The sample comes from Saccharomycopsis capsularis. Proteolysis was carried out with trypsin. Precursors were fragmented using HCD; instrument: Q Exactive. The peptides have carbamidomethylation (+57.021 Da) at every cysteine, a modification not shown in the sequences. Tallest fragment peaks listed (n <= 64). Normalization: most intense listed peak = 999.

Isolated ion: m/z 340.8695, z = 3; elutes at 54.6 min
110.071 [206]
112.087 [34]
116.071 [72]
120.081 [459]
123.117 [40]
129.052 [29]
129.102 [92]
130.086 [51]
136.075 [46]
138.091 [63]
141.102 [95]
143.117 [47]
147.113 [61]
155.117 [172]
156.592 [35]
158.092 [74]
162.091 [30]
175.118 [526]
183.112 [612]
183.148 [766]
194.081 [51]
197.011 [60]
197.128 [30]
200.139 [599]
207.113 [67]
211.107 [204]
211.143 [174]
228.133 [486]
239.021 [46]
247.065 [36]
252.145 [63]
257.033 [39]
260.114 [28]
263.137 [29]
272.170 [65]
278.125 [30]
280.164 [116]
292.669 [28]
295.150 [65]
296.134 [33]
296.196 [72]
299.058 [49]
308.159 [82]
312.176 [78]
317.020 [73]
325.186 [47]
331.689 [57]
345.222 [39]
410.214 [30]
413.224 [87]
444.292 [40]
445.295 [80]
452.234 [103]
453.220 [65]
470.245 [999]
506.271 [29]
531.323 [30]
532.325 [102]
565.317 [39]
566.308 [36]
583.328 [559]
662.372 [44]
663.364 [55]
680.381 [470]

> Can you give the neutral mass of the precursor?
1019.587 Da, the result of (m/z minus 1.00728) times 3.

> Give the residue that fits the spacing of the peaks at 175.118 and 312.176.
A difference of 137.058 is observed; it matches histidine (H), residue mass 137.059.

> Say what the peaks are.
[(175.118, "y1"), (312.176, "y2"), (156.592, "y2++"), (413.224, "y3"), (207.113, "y3++"), (470.245, "y4"), (583.328, "y5"), (680.381, "y6"), (228.133, "b2"), (158.092, "y1-NH3"), (295.150, "y2-NH3"), (452.234, "y4-H2O"), (453.220, "y4-NH3"), (565.317, "y5-H2O"), (566.308, "y5-NH3"), (662.372, "y6-H2O"), (331.689, "y6-H2O++"), (211.107, "b2-NH3"), (200.139, "a2"), (183.148, "int(LP-CO)"), (211.143, "int(LP)"), (278.125, "int(GTH-H2O)"), (296.134, "int(GTH)"), (325.186, "int(NLP)"), (506.271, "int(PIGTH)"), (110.071, "H immonium"), (112.087, "R-NH3 immonium")]

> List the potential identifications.
LNLPIGTHR, confident, 99%

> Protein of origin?
Gal83 protein (DASC09_027130, A0AAV5QKK1, Saccharomycopsis crataegensis), residues 198 to 206.

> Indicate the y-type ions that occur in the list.
y1, y2, y3, y4, y5 and y6.

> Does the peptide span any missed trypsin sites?
None.